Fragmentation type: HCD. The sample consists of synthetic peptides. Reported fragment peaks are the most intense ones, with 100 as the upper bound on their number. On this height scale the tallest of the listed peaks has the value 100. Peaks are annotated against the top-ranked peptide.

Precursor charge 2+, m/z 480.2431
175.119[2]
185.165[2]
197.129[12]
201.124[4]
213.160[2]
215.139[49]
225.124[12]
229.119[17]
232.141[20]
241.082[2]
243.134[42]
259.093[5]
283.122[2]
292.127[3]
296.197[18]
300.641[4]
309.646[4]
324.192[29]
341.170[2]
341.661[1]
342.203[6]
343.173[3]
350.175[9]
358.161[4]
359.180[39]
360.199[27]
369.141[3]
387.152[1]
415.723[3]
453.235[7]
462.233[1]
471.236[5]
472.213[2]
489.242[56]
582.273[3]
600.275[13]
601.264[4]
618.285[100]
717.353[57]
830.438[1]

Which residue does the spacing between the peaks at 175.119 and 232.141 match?
Here the gap is 57.022, a match for glycine (G) with its residue mass of 57.021.

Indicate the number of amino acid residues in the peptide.
It has 8 residues.

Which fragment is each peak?
y1 +R at 175.119, y2 +G at 232.141, y3 +Q at 360.199, y4 +E at 489.242, y5 +E at 618.285, y5^2 at 309.646, y6 +V at 717.353, y6^2 at 359.180, y7 +L at 830.438, y7^2 at 415.723, b2 +EL at 243.134, b3 +V at 342.203, y3-17 at 343.173, y4-17 at 472.213, y5-18 at 600.275, y5-17 at 601.264, y5-18^2 at 300.641, y6-18^2 at 350.175, b2-18 at 225.124, b3-18 at 324.192, b4-18 at 453.235, b5-18 at 582.273, a2 at 215.139, int(LV-28) at 185.165, int(VE-28) at 201.124, int(LV) at 213.160, int(VE) at 229.119, int(EE-18) at 241.082, int(EE) at 259.093, int(VEE) at 358.161, int(EEQ-18) at 369.141, int(EEQ) at 387.152

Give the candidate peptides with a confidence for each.
ELVEEQGR (prob. 0.99)

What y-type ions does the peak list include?
y1, y2, y3, y4, y5, y6 and y7.

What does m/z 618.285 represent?
It is y5 at m/z 618.285: the last 5 residues (EEQGR), charge 1+.

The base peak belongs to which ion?
The peak at m/z 618.285 comes from y5, that is, the last 5 residues (EEQGR), charge 1+.